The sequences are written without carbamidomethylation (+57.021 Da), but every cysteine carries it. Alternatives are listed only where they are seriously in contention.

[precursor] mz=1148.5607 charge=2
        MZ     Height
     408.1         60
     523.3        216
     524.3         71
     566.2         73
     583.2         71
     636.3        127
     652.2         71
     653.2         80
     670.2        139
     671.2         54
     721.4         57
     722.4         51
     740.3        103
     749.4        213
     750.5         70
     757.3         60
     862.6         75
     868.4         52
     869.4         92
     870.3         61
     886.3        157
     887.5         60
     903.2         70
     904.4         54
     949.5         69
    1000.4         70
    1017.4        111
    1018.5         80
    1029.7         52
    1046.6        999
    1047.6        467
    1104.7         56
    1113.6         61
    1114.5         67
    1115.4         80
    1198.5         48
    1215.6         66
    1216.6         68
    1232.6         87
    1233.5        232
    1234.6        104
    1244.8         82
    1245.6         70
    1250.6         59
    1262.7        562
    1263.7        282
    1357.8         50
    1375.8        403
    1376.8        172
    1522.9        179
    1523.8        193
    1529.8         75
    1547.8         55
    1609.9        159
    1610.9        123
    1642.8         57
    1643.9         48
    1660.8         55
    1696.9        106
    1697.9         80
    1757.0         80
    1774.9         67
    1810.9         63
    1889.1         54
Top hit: QDQNNSSFLDTPSLLIDFNK
Conf.: firm
Mods: none; Molecular formula: C100H154N26O36; Intensity explained: 79%; Backbone bonds with an ion: 13 of 19; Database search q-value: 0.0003; From protein: Uncharacterized protein (mhp275, Q601C7); Protein positions: 311-330; Organism: Mesomycoplasma hyopneumoniae; Measured neutral mass: 2295.107 Da
Peak labels:
y3 408.1
y4 523.3
y4 M+1 524.3
b5-NH3 583.2
y5 636.3
b6-NH3 670.2
b6-NH3 M+1 671.2
y6 749.4
y6 M+1 750.5
b7-NH3 757.3
y7 862.6
y8 949.5
b9-NH3 1017.4
b9-NH3 M+1 1018.5
y9-NH3 1029.7
y9 1046.6
y9 M+1 1047.6
b11-H2O 1232.6
b11-NH3 1233.5
b11-NH3 M+1 1234.6
y11-H2O 1244.8
b11 1250.6
y11 1262.7
y11 M+1 1263.7
y12-H2O 1357.8
y12 1375.8
y12 M+1 1376.8
y13 1522.9
y13 M+1 1523.8
b14-H2O 1529.8
b14 1547.8
y14 1609.9
y14 M+1 1610.9
b15-H2O 1642.8
b15 1660.8
y15 1696.9
y15 M+1 1697.9
b16-NH3 1757.0
y16 1810.9
b17 1889.1

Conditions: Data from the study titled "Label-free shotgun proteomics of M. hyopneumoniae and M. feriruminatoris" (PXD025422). Species listed for the study: Mesomycoplasma hyopneumoniae 232 and Mycoplasma feriruminatoris. Sample details: strain: 232; material: cells; medium: Hayflick medium without glucose with 0.5% sodium pyruvate; time: 48 h growth. Cleaved with trypsin. Fragment spectra were generated by CID and measured on LTQ Orbitrap Velos. MS2 resolution: low (0.5 m/z tolerance).